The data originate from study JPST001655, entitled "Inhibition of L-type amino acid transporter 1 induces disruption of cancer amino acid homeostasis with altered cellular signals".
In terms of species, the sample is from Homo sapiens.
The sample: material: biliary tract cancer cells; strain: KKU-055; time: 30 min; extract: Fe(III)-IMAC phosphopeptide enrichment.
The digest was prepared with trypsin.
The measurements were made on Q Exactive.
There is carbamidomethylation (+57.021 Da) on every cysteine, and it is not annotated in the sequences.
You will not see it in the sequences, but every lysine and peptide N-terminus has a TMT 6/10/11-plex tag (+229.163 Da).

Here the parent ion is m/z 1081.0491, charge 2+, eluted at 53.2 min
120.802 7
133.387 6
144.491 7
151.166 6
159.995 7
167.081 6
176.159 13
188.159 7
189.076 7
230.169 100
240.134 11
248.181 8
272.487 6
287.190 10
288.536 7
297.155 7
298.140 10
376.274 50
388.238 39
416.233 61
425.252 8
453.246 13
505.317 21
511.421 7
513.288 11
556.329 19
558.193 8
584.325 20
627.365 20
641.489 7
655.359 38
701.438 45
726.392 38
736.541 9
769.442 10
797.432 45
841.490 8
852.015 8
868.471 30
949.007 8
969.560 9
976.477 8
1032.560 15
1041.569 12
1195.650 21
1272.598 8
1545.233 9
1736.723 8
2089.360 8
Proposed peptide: GEPAAAAAPEAGAS[Phospho]PVEK
Confidence in the match: confident
Modifications: phosphorylation on S14 | Mass error: -1.5 ppm | Intensity explained: 74% | Cleavages seen: 11 of 17 | Protein's organism: Homo sapiens | Order not shown by the fragments: P9-S14, P15-V16
Explained peaks: 376.27 y(1) | 505.32 y(2) | 701.44 y(4) | 287.19 b(1) | 416.23 b(2) | 513.29 b(3) | 584.33 b(4) | 655.36 b(5) | 726.39 b(6) | 797.43 b(7) | 868.47 b(8) | 841.49 y(6)-H3PO4 | 969.56 y(8)-H3PO4 | 1195.65 y(10)-H3PO4 | 388.24 a(2) | 556.33 a(4) | 627.37 a(5) | 769.44 a(7) | 240.13 internal-PAA | 298.14 internal-EPA | 453.25 internal-PAAAAA | 230.17 tag ion